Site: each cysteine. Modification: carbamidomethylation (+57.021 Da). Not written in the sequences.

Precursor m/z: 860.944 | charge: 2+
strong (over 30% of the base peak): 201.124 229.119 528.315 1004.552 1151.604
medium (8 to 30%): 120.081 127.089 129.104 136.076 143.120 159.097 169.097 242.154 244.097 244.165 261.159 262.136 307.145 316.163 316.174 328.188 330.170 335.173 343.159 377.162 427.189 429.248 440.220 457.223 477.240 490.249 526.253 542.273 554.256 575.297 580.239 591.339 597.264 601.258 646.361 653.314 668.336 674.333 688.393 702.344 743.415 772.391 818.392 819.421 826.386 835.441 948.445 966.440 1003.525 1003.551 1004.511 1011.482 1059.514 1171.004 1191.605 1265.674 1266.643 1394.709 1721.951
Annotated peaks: 262.136 -> y2+ +DK; 377.162 -> y3+ +D; 575.297 -> y5+ +VV; 688.393 -> y6+ +I; 835.441 -> y7+ +F; 1003.551 -> y9+ +PA; 229.119 -> b2+ +VE; 328.188 -> b3+ +V; 457.223 -> b4+ +E; 554.256 -> b5-NH3+; 201.124 -> a2+; 316.163 -> internal FPA; 343.159 -> internal VEN; 429.248 -> internal PAFI; 528.315 -> internal PAFIV; 120.081 -> imm. F
Rank 1: VEVENFPAFIVVDDK (very high, 99%)
Calculated monoisotopic mass: 1719.8720 Da
Observed mass: 1719.873 Da
Order not shown by the fragments: V1-E2, N5-F6, P7-A8, D14-K15

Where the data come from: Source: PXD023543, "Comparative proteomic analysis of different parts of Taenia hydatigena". Sample source (organism): Taenia hydatigena. Protease for the digest: trypsin. Source instrument: TripleTOF 5600.